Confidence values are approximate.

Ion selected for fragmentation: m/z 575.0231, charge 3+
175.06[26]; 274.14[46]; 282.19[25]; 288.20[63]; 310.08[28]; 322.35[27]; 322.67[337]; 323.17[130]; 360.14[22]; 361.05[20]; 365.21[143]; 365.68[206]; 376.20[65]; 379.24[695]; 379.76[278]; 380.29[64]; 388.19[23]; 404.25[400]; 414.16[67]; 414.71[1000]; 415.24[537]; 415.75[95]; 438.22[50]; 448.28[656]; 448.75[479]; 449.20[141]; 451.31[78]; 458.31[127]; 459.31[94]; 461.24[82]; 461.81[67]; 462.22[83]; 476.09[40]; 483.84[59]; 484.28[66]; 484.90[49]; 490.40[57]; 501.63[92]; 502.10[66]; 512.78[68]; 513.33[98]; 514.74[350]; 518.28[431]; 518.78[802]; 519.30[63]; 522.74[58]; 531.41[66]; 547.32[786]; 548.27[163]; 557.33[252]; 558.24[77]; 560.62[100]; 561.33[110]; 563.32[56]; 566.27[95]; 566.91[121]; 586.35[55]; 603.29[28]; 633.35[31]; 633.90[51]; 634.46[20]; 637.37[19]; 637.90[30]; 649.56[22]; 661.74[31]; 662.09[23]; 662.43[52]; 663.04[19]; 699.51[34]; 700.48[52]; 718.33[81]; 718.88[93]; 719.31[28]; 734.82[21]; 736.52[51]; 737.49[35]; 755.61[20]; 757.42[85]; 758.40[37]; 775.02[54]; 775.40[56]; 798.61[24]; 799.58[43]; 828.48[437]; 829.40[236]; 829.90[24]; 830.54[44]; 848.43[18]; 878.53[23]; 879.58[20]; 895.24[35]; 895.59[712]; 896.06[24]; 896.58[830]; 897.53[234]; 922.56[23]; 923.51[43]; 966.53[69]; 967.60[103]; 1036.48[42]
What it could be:
#1 [TMTpro]-NAGPLAPVIQGLLR 0.99
Modifications: a TMTpro tag on the N-terminus
Molecular formula: C72[13C]7H136N20[15N]2O20
Calculated mass: 1722.0477 Da
Intensity explained: 27%
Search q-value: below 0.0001
Source protein: non-specific serine/threonine protein kinase (KY5_1593, A0A291Q4G6)
Position in protein: 241-254
Species: Streptomyces formicae
Residues whose order the peaks leave open: N1-A2, P4-L5, G11-L12
Peak assignments:
547.32: b3
895.59: y8
448.28: y8²⁺
828.48: b6
829.40: b6 13C
548.27: b3 13C
458.31: y4
560.62: b9-H2O²⁺
718.88: b12²⁺
757.42: b5
462.22: a2
966.53: y9
288.20: y2
483.84: y9²⁺
490.40: b2
586.35: y5
758.40: b5 13C
699.51: y6
175.06: y1
798.61: y7

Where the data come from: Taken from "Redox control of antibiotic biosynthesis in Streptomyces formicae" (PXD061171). The sample was taken from Streptomyces formicae. Conditions of this sample: material: whole-cell biomass; medium: SFM agar; time: 5 days growth. Digested with trypsin. The peptide ions were fragmented by CID; the mass spectrometer was Orbitrap Eclipse. Fragment m/z values are accurate only to about 0.5.